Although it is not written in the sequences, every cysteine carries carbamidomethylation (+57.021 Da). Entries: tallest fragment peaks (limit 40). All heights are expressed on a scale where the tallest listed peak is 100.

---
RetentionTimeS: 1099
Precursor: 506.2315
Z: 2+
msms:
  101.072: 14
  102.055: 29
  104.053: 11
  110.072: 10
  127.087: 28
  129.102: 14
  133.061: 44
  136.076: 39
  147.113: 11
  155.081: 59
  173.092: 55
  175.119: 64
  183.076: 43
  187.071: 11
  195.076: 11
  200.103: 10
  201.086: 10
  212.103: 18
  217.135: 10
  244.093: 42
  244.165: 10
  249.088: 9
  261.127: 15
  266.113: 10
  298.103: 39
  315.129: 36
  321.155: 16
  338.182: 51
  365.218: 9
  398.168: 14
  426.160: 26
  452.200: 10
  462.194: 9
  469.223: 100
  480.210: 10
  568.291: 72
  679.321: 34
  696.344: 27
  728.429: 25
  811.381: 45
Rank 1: EADQVMYR
Conf.: confident, 99%
Calculated monoisotopic mass: 1010.4491 Da
Precursor error: -0.7 ppm
Bond coverage: 6 of 7
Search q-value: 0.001
Annotated peaks: 175.119: y1; 338.182: y2; 469.223: y3; 568.291: y4; 696.344: y5; 811.381: y6; 201.086: b2; 321.155: y2-NH3; 452.200: y3-NH3; 679.321: y5-NH3; 183.076: b2-H2O; 298.103: b3-H2O; 426.160: b4-H2O; 102.055: a1; 173.092: a2; 187.071: int(AD); 244.093: int(DQ); 315.129: int(ADQ); 101.072: imm Q; 104.053: imm M; 136.076: imm Y

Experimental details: Cleaved with trypsin. Acquired on Q Exactive HF with HCD.